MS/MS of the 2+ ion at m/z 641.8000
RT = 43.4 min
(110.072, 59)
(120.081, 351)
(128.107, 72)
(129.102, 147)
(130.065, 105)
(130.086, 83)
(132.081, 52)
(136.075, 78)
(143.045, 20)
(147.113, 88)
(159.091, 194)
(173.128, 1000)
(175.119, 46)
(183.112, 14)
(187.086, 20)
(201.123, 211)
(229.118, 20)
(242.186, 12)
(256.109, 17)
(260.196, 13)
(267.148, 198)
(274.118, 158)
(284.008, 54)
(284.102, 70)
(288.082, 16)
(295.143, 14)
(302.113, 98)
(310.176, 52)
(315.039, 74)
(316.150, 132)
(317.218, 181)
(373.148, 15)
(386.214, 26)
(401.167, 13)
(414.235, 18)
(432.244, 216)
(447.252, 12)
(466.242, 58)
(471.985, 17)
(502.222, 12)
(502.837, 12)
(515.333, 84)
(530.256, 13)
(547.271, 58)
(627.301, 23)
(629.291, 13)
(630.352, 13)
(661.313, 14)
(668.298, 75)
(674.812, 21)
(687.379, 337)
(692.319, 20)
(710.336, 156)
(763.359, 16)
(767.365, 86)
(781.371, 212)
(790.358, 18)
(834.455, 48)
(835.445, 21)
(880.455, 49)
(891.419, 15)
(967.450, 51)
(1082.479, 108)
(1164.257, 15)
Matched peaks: 129.102 is y(1)-H2O, 130.086 is y(1)-NH3, 136.075 is immonium Y, 147.113 is y(1), 159.091 is immonium W, 173.128 is a(2), 183.112 is b(2)-H2O, 201.123 is b(2), 229.118 is int(ID), 242.186 is y(2)-H2O, 260.196 is y(2), 274.118 is int(DW-CO), 288.082 is int(DN[+0.9840]G), 302.113 is int(DW), 316.150 is b(3), 317.218 is y(3), 373.148 is int(DWA), 401.167 is int(DN[+0.9840]GI), 414.235 is y(4)-H2O, 432.244 is y(4), 547.271 is y(5), 692.319 is y(6)-H2O, 710.336 is y(6), 763.359 is y(7)-H2O, 781.371 is y(7), 967.450 is y(8), 1082.479 is y(9)
Peptide call: SIDWAYDN[+0.9840]GIK
ID confidence: very strong
Mass error: -1.8 ppm
Intensity explained: 60%
Taxon: Homo sapiens
Precursor neutral mass: 1281.585 Da
Order not shown by the fragments: S1-I2

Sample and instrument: The sample was taken from Homo sapiens. Method used for fragmentation: HCD.